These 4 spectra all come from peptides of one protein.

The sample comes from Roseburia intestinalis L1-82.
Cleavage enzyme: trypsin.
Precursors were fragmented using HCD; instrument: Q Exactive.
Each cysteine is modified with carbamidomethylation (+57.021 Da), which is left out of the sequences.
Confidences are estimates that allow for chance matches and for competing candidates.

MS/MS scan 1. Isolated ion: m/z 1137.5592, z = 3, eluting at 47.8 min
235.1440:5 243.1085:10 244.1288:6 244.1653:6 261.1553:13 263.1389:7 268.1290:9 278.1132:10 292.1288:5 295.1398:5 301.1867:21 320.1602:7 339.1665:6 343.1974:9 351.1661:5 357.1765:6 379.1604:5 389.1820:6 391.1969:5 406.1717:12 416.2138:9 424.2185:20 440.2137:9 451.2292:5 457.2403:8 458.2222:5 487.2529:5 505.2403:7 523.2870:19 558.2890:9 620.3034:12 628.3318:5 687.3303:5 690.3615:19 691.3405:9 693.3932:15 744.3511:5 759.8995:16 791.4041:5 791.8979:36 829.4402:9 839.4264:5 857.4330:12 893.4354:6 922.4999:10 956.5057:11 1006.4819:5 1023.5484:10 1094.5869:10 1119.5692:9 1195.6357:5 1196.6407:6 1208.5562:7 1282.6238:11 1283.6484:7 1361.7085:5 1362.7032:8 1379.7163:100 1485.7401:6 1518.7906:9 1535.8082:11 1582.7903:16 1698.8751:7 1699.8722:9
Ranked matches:
* TQINYATTWEYGGQVYGVPSTATTQGIVYNK - 0.99
Peak identities:
235.1440 5 internal-VY-CO
243.1085 10 internal-GGQ
244.1288 6 y2-NH3
244.1653 6 unknown
261.1553 13 y2
263.1389 7 internal-VY
268.1290 9 unknown
278.1132 10 internal-NY
292.1288 5 unknown
295.1398 5 unknown
301.1867 21 unknown
320.1602 7 internal-VYG
339.1665 6 unknown
343.1974 9 b3
351.1661 5 unknown
357.1765 6 internal-PSTA
379.1604 5 unknown
389.1820 6 internal-TTW
391.1969 5 internal-INY
406.1717 12 internal-YGGQ
416.2138 9 unknown
424.2185 20 y3
440.2137 9 b4-NH3
451.2292 5 unknown
457.2403 8 b4
458.2222 5 internal-PSTAT
487.2529 5 unknown
505.2403 7 unknown
523.2870 19 y4
558.2890 9 unknown
620.3034 12 b5
628.3318 5 unknown
687.3303 5 unknown
690.3615 19 y13²⁺
691.3405 9 b6
693.3932 15 y6
744.3511 5 unknown
759.8995 16 y15-NH3²⁺
791.4041 5 unknown
791.8979 36 unknown
829.4402 9 unknown
839.4264 5 unknown
857.4330 12 unknown
893.4354 6 b8
922.4999 10 y8
956.5057 11 unknown
1006.4819 5 unknown
1023.5484 10 y9
1094.5869 10 y10
1119.5692 9 unknown
1195.6357 5 y11
1196.6407 6 y11 isotope
1208.5562 7 b10
1282.6238 11 unknown
1283.6484 7 unknown
1361.7085 5 y13-H2O
1362.7032 8 y13-H2O isotope
1379.7163 100 y13
1485.7401 6 unknown
1518.7906 9 y15-NH3
1535.8082 11 y15
1582.7903 16 unknown
1698.8751 7 y16
1699.8722 9 y16 isotope

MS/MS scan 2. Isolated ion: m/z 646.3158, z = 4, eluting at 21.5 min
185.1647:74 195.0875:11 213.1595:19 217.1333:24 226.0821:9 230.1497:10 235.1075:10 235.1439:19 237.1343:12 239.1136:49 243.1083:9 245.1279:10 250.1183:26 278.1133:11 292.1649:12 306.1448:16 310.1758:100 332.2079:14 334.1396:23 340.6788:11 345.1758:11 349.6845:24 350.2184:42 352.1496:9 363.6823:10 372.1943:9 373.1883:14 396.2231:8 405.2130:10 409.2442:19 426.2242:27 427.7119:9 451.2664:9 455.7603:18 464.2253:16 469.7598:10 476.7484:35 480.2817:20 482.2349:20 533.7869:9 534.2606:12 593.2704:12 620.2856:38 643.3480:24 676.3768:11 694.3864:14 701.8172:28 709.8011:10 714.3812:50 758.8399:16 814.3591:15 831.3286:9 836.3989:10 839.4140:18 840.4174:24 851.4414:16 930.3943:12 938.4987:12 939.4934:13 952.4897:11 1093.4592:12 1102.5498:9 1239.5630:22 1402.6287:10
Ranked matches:
* LVHTKDPFQNYGDDTHAYAVYK - 0.99
Peak identities:
185.1647 74 a2
195.0875 11 unknown
213.1595 19 b2
217.1333 24 b4-H2O²⁺
226.0821 9 unknown
230.1497 10 internal-TK
235.1075 10 internal-AY
235.1439 19 unknown
237.1343 12 internal-VH
239.1136 49 internal-HT
243.1083 9 internal-QN
245.1279 10 internal-PF
250.1183 26 internal-NY-CO
278.1133 11 internal-NY
292.1649 12 y2-H2O
306.1448 16 internal-AYA
310.1758 100 y2
332.2079 14 b3-H2O
334.1396 23 unknown
340.6788 11 unknown
345.1758 11 internal-TKD
349.6845 24 unknown
350.2184 42 b3
352.1496 9 unknown
363.6823 10 unknown
372.1943 9 unknown
373.1883 14 internal-PFQ
396.2231 8 b7²⁺
405.2130 10 internal-AYAV
409.2442 19 y3
426.2242 27 y7²⁺
427.7119 9 unknown
451.2664 9 b4
455.7603 18 unknown
464.2253 16 unknown
469.7598 10 b8²⁺
476.7484 35 y8²⁺
480.2817 20 y4
482.2349 20 internal-HTKD
533.7869 9 b9²⁺
534.2606 12 y9²⁺
593.2704 12 y20⁴⁺
620.2856 38 y11²⁺
643.3480 24 y5
676.3768 11 b6-H2O
694.3864 14 b6
701.8172 28 y12²⁺
709.8011 10 unknown
714.3812 50 y6
758.8399 16 y13²⁺
814.3591 15 y14-NH3²⁺
831.3286 9 unknown
836.3989 10 unknown
839.4140 18 unknown
840.4174 24 unknown
851.4414 16 y7
930.3943 12 unknown
938.4987 12 unknown
939.4934 13 unknown
952.4897 11 y8
1093.4592 12 unknown
1102.5498 9 unknown
1239.5630 22 y11
1402.6287 10 y12

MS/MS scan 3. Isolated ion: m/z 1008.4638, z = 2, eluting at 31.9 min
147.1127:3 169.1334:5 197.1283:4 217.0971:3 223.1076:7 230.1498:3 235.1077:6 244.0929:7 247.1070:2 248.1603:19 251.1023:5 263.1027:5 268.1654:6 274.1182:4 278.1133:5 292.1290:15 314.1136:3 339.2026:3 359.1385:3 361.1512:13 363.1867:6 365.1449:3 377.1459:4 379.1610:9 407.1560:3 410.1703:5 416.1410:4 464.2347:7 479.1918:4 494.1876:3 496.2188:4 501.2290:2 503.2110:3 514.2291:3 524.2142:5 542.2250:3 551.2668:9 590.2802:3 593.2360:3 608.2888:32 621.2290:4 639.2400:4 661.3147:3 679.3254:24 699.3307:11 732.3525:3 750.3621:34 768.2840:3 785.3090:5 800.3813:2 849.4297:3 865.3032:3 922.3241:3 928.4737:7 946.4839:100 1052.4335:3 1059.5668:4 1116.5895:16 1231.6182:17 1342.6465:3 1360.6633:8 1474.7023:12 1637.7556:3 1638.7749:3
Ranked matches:
* SGFSYNEDGLPVAAGSTDTK - 0.99
Peak identities:
147.1127 3 y1
169.1334 5 internal-PV-CO
197.1283 4 internal-PV
217.0971 3 internal-FS-H2O
223.1076 7 internal-SY-CO
230.1498 3 y2-H2O
235.1077 6 internal-FS
244.0929 7 internal-NE
247.1070 2 unknown
248.1603 19 y2
251.1023 5 internal-SY
263.1027 5 unknown
268.1654 6 internal-GLP
274.1182 4 b3-H2O
278.1133 5 internal-YN
292.1290 15 b3
314.1136 3 unknown
339.2026 3 internal-PVAA
359.1385 3 unknown
361.1512 13 b4-H2O
363.1867 6 y3
365.1449 3 internal-SYN
377.1459 4 unknown
379.1610 9 b4
407.1560 3 internal-YNE
410.1703 5 unknown
416.1410 4 internal-NEDG
464.2347 7 y4
479.1918 4 unknown
494.1876 3 internal-SYNE
496.2188 4 unknown
501.2290 2 unknown
503.2110 3 unknown
514.2291 3 a5
524.2142 5 b5-H2O
542.2250 3 b5
551.2668 9 y5
590.2802 3 y6-H2O
593.2360 3 unknown
608.2888 32 y6
621.2290 4 unknown
639.2400 4 b6-NH3
661.3147 3 y7-H2O
679.3254 24 y7
699.3307 11 unknown
732.3525 3 y8-H2O
750.3621 34 y8
768.2840 3 b7-NH3
785.3090 5 b7
800.3813 2 unknown
849.4297 3 y9
865.3032 3 unknown
922.3241 3 unknown
928.4737 7 y10-H2O
946.4839 100 y10
1052.4335 3 b10-H2O
1059.5668 4 y11
1116.5895 16 y12
1231.6182 17 y13
1342.6465 3 y14-H2O
1360.6633 8 y14
1474.7023 12 y15
1637.7556 3 y16
1638.7749 3 unknown

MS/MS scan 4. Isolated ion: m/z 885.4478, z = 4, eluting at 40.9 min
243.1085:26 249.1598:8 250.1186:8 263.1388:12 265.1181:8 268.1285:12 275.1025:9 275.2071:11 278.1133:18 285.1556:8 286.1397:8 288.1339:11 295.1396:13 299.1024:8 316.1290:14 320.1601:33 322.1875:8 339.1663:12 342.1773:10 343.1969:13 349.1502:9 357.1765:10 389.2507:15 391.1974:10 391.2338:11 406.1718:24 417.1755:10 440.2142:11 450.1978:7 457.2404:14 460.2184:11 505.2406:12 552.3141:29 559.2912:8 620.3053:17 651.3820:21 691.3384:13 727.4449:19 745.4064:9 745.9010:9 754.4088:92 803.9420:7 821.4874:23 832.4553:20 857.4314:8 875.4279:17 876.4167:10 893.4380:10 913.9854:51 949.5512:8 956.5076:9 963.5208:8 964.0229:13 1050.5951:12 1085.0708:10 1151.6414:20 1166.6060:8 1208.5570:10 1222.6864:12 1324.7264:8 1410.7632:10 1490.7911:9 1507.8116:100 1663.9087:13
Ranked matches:
* TQINYATTWEYGGQVYGVPSTATTQGIVYNKK - 0.99
Peak identities:
243.1085 26 internal-GGQ
249.1598 8 unknown
250.1186 8 internal-NY-CO
263.1388 12 internal-VY
265.1181 8 unknown
268.1285 12 internal-PST-H2O
275.1025 9 unknown
275.2071 11 y2
278.1133 18 internal-NY
285.1556 8 internal-GQV
286.1397 8 internal-PST
288.1339 11 internal-TW
295.1396 13 unknown
299.1024 8 unknown
316.1290 14 internal-WE
320.1601 33 internal-VYG
322.1875 8 unknown
339.1663 12 unknown
342.1773 10 internal-GGQV
343.1969 13 b3
349.1502 9 internal-NYA
357.1765 10 internal-PSTA
389.2507 15 y3
391.1974 10 internal-INY
391.2338 11 unknown
406.1718 24 internal-YGGQ
417.1755 10 internal-TWE
440.2142 11 b4-NH3
450.1978 7 internal-NYAT
457.2404 14 b4
460.2184 11 internal-ATTW
505.2406 12 unknown
552.3141 29 y4
559.2912 8 unknown
620.3053 17 b5
651.3820 21 y5
691.3384 13 b6
727.4449 19 unknown
745.4064 9 y14-H2O²⁺
745.9010 9 y14-NH3²⁺
754.4088 92 y14²⁺
803.9420 7 y15²⁺
821.4874 23 y7
832.4553 20 y16²⁺
857.4314 8 unknown
875.4279 17 b8-H2O
876.4167 10 b8-NH3
893.4380 10 b8
913.9854 51 y17²⁺
949.5512 8 y8
956.5076 9 unknown
963.5208 8 y18²⁺
964.0229 13 y18²⁺ isotope
1050.5951 12 y9
1085.0708 10 unknown
1151.6414 20 y10
1166.6060 8 unknown
1208.5570 10 b10
1222.6864 12 y11
1324.7264 8 unknown
1410.7632 10 y13
1490.7911 9 y14-NH3
1507.8116 100 y14
1663.9087 13 y16

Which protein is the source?
ABC transporter, solute-binding protein (msmE, C7G6G6).

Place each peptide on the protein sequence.
TQINYATTWEYGGQVYGVPSTATTQGIVYNK (171-201), TQINYATTWEYGGQVYGVPSTATTQGIVYNKK (171-202), LVHTKDPFQNYGDDTHAYAVYK (267-288), SGFSYNEDGLPVAAGSTDTK (391-410).

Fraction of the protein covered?
15% of the sequence (74 out of 489 residues).